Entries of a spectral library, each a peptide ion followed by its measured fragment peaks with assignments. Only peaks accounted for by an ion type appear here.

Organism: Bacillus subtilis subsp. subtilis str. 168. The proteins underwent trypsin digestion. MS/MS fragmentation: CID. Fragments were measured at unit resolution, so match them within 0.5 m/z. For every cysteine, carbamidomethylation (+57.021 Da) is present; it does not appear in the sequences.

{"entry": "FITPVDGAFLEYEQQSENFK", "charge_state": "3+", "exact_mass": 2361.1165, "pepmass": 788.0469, "MZ": [362.20, 408.25, 537.25, 624.33, 625.31, 673.50, 734.43, 801.57, 869.97, 880.49, 881.58, 904.52, 913.68, 948.56, 977.82, 1001.26, 1009.54, 1026.07, 1035.15, 1051.75, 1108.78, 1172.54, 1173.51, 1190.66, 1191.65, 1353.74], "intensity": [12.0, 10.2, 13.2, 46.8, 11.7, 7.8, 7.4, 11.2, 13.2, 23.9, 7.8, 8.5, 20.6, 20.3, 7.6, 74.2, 22.6, 11.7, 10.0, 100.0, 49.7, 15.5, 14.4, 30.3, 16.0, 7.7], "label": ["b(3)", "y(3)", "y(4)", "y(5)", "y(5) iso1", "b(6)", "y(6)-H2O", "b(8)", "b(15)++", "y(7)", "y(7) iso1", "b(16)-H2O++", "b(16)++", "b(9)", "b(17)++", "y(17)++", "y(8)", "b(18)-H2O++", "b(18)++", "y(18)++", "b(19)++", "y(9)", "y(9) iso1", "b(11)", "b(11) iso1", "b(12)"]}
Reliability: 99%

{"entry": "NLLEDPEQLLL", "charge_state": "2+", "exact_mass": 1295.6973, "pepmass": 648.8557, "MZ": [341.32, 470.29, 486.41, 585.46, 712.56, 811.47, 827.54, 828.34, 939.62, 956.68, 1052.63, 1165.71], "intensity": [13.6, 20.2, 7.0, 24.1, 32.5, 10.3, 31.5, 4.8, 18.8, 9.6, 100.0, 16.6], "label": ["b(3)", "b(4)", "y(4)", "b(5)", "y(6)", "b(7)", "y(7)", "y(7) iso1", "b(8)", "y(8)", "b(9)", "b(10)"]}
Reliability: 99%

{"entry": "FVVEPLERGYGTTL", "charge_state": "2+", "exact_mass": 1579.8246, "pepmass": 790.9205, "MZ": [247.09, 346.12, 373.17, 447.28, 475.22, 553.90, 611.33, 624.33, 668.01, 674.92, 725.52, 767.40, 814.45, 896.47, 970.64, 1027.55, 1088.61, 1106.60, 1107.64, 1190.70, 1191.74, 1235.73, 1236.65, 1247.69, 1334.72, 1348.85], "intensity": [5.3, 6.6, 4.0, 3.7, 15.0, 19.7, 4.0, 12.7, 17.9, 11.0, 11.0, 9.1, 4.4, 7.7, 7.3, 6.0, 6.6, 100.0, 11.6, 29.9, 4.0, 24.5, 3.9, 6.6, 12.6, 10.9], "label": ["b(2)", "b(3)", "y(4)-H2O", "a(4)", "b(4)", "y(10)++", "y(6)", "b(11)++", "y(12)++", "b(12)++", "b(13)++", "y(7)", "b(7)", "y(8)", "b(8)", "b(9)", "y(10)-H2O", "y(10)", "y(10) iso1", "b(10)", "b(10) iso1", "y(11)", "y(11) iso1", "b(11)", "y(12)", "b(12)"]}
Reliability: 99%

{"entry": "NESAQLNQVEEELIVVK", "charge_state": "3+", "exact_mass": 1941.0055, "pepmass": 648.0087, "MZ": [345.23, 384.24, 443.23, 458.24, 492.93, 571.34, 686.47, 706.98, 742.87, 799.55, 829.52, 848.98, 958.55, 959.65], "intensity": [26.0, 90.7, 31.6, 34.7, 50.6, 26.0, 41.4, 32.0, 55.0, 85.7, 36.5, 85.4, 100.0, 28.4], "label": ["y(3)", "b(4)-H2O", "b(8)++", "y(4)", "b(9)++", "y(5)", "b(12)++", "y(12)++", "b(13)++", "b(14)++", "y(7)", "b(15)++", "y(8)", "y(8) iso1"]}
Reliability: 99%